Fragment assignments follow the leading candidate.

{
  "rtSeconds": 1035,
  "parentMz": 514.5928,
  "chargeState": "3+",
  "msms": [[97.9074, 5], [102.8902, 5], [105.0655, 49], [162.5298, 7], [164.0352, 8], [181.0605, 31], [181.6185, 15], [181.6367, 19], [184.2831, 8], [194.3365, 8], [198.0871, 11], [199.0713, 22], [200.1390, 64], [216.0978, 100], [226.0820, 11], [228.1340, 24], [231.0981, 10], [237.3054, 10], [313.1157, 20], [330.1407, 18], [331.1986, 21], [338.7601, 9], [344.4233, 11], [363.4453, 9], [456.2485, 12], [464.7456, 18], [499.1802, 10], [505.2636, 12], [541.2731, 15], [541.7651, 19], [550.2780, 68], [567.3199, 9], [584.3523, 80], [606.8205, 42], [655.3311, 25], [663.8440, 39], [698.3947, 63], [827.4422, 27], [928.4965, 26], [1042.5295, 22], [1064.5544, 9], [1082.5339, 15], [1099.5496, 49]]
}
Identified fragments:
198.0871  b2-H2O
199.0713  b2-NH3
200.1390  internal NL-CO
216.0978  b2
228.1340  internal NL
231.0981  internal TE
313.1157  b3-NH3
330.1407  b3
331.1986  y3
464.7456  y8++
541.2731  y10-H2O++
541.7651  y10-NH3++
550.2780  y10++
567.3199  y5-NH3
584.3523  y5
606.8205  y11++
655.3311  y12-NH3++
663.8440  y12++
698.3947  y6
827.4422  y7
1042.5295  y9
1099.5496  y10
Match: SQNLGNTENPRPSK - 0.99
Formula: C62H104N22O24
Calculated mass: 1540.7594 Da
Precursor mass error: -1.8 ppm
Matched intensity: 73%
Cleavages seen: 9 of 13
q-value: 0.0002
Measured neutral mass: 1540.757 Da
Residues whose order the peaks leave open: S1-Q2, P10-R11, P12-K14

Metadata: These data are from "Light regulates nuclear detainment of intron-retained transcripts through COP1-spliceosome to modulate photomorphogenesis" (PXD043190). organism=Arabidopsis thaliana. Experimental condition: genotype: DCS2 overexpression (YFP tag); treatment: immunoprecipitation bait DCS2 (YFP tag). The digest was prepared with trypsin. The instrument in this experiment was Orbitrap Fusion; ions were fragmented by HCD.